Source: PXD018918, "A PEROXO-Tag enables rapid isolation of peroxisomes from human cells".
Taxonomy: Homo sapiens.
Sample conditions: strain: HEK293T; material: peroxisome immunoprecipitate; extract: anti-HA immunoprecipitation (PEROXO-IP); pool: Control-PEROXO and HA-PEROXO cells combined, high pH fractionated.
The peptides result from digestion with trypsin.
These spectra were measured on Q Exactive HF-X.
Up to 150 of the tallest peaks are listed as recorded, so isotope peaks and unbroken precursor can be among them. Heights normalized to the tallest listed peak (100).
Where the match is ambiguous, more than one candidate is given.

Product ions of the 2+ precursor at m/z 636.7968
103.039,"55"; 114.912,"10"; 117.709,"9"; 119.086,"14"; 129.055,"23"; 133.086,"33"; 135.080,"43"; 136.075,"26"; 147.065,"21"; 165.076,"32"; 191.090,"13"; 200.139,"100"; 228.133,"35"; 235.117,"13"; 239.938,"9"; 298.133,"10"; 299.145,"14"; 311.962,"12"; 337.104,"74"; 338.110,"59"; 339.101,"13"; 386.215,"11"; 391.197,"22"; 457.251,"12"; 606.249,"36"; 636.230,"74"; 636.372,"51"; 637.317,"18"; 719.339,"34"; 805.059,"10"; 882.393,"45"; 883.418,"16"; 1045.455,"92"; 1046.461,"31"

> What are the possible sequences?
NIYYLC[+45.9877]APNR
P(correct): 0.99

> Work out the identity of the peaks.
y3	386.215
y4	457.251
y5	606.249
y6	719.339
y7	882.393
y8	1045.455
b2	228.133
b3	391.197
a2	200.139
imm(Y)	136.075
y8+i	1046.461

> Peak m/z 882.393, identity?
The ion at m/z 882.393 is y7, corresponding to the last 7 residues (YLCAPNR), charge 1+.

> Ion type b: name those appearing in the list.
b2 and b3.